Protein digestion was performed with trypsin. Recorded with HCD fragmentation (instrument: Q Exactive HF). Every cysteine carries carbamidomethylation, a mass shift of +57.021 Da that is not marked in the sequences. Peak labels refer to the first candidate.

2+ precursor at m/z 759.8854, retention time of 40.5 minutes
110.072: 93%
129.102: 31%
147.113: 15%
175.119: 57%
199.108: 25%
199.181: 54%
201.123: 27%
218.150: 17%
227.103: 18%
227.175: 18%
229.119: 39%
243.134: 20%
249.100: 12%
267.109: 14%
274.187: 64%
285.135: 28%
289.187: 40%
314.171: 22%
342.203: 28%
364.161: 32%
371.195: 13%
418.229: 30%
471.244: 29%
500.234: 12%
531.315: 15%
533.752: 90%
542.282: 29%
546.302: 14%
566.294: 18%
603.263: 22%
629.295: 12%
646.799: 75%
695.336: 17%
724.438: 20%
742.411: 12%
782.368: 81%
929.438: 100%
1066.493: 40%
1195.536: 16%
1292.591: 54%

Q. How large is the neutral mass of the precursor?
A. Mass (neutral) 1517.756 Da, computed as (m/z − 1.00728) × 2.

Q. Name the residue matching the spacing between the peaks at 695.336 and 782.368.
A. Observed difference: 87.032. Matching residue: serine (S). Residue mass: 87.032.

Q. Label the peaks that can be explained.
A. immonium H 110.072 | y1 175.119 | PE-CO internal 199.108 | a2 199.181 | EV-CO internal 201.123 | PE internal 227.103 | b2 227.175 | EV internal 229.119 | EH-H2O internal 249.100 | EH internal 267.109 | y2 274.187 | HF internal 285.135 | PEH internal 364.161 | y8(2+) 533.752 | y4 566.294 | y10(2+) 646.799 | y5 695.336 | y6 782.368 | y7 929.438 | y8 1066.493 | y9 1195.536 | y10 1292.591

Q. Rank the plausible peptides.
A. LLPEHFSEYEVR
Est. probability: 0.99

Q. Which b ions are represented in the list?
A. b2.

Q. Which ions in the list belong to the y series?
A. y1, y2, y4, y5, y6, y7, y8, y9 and y10.

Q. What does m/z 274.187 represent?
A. At m/z 274.187 the ion is y2, which denotes the last 2 residues (VR), charge 1+.

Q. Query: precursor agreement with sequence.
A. Since the calculated m/z is 759.8830, the error works out to +3.2 ppm.